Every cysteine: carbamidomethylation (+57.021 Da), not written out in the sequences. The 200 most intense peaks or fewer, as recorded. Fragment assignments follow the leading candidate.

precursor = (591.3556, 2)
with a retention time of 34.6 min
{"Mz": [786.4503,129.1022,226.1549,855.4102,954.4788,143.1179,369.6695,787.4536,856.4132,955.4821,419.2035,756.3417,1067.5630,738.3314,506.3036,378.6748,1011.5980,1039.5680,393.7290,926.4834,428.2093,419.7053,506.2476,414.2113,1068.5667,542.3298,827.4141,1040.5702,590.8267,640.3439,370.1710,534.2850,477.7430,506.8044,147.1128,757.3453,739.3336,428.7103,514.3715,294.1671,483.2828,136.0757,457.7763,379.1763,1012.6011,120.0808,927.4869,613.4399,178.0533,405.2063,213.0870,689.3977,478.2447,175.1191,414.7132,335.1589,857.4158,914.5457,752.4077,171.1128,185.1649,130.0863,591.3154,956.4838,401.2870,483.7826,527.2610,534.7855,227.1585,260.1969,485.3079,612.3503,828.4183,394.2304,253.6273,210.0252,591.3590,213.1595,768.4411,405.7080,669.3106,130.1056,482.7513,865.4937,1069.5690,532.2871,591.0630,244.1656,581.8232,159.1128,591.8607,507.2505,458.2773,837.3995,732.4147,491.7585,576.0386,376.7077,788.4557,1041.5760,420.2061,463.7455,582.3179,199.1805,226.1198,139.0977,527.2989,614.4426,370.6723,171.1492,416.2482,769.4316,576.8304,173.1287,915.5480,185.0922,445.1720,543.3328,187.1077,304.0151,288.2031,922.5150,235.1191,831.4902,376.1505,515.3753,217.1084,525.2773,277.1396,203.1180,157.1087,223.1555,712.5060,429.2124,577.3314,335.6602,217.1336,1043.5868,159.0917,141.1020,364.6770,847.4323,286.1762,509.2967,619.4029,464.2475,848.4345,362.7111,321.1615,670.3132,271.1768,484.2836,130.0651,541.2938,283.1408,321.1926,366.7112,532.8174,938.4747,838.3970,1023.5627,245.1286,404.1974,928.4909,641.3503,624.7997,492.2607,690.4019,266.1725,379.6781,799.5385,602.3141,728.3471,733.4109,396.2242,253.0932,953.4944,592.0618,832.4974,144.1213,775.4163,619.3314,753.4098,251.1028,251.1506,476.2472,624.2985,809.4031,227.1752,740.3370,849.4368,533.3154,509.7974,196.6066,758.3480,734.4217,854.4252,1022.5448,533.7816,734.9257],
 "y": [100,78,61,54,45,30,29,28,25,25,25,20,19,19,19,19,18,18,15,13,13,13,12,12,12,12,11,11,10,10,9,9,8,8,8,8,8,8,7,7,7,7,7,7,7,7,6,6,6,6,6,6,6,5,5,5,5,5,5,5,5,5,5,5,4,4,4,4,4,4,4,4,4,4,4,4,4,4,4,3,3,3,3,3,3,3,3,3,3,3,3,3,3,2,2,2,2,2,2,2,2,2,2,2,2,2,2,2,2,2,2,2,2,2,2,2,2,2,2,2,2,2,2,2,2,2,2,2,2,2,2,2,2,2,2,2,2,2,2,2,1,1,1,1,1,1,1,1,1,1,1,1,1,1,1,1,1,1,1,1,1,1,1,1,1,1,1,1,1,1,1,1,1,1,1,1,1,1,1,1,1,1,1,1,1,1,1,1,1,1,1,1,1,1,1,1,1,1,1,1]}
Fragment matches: 147.1128 [y(1) +K], 260.1969 [y(2) +I], 485.3079 [y(4) +PQ], 542.3298 [y(5) +G], 689.3977 [y(6) +F], 786.4503 [y(7) +P], 393.7290 [y(7)^2+], 914.5457 [y(8) +K], 457.7763 [y(8)^2+], 1011.5980 [y(9) +P], 506.3036 [y(9)^2+], 171.1128 [b(2) +GI], 922.5150 [b(9)], 129.1022 [y(1)-H2O], 130.0863 [y(1)-NH3], 769.4316 [y(7)-NH3], 509.2967 [b(10)-H2O^2+], 143.1179 [a(2)], 591.3590 [parent^2+], 283.1408 [internal-GPQ], 396.2242 [internal-GPQI], 527.2610 [internal-PFGPQ], 527.2989 [internal-PKPFG], 640.3439 [internal-PFGPQI], 120.0808 [imm F], 130.1056 [y(1)-H2O 13C], 144.1213 [a(2) 13C], 394.2304 [y(7)^2+ 13C], 458.2773 [y(8)^2+ 13C], 506.8044 [y(9)^2+ 13C], 509.7974 [b(10)-H2O^2+ 13C], 543.3328 [y(5) 13C], 591.8607 [parent^2+ 13C], 641.3503 [internal-PFGPQI 13C], 690.4019 [y(6) 13C], 787.4536 [y(7) 13C], 788.4557 [y(7) 13C2], 915.5480 [y(8) 13C], 1012.6011 [y(9) 13C]
Proposed sequence: GIPKPFGPQIK
Confidence: 99%
Mods: none | Formula: C57H92N14O13 | Monoisotopic mass: 1180.6968 Da | Protein: Inactive protein-arginine deiminase type-6 (PADI6, Q6TGC4) | Neutral mass: 1180.697 Da | Order not fixed by the main ion series: G1-I2, P8-Q9

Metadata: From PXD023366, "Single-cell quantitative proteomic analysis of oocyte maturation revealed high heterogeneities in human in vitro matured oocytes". Species of origin: Homo sapiens. Protease for the digest: trypsin. For these measurements the instrument was Q Exactive HF and fragmentation was done by HCD.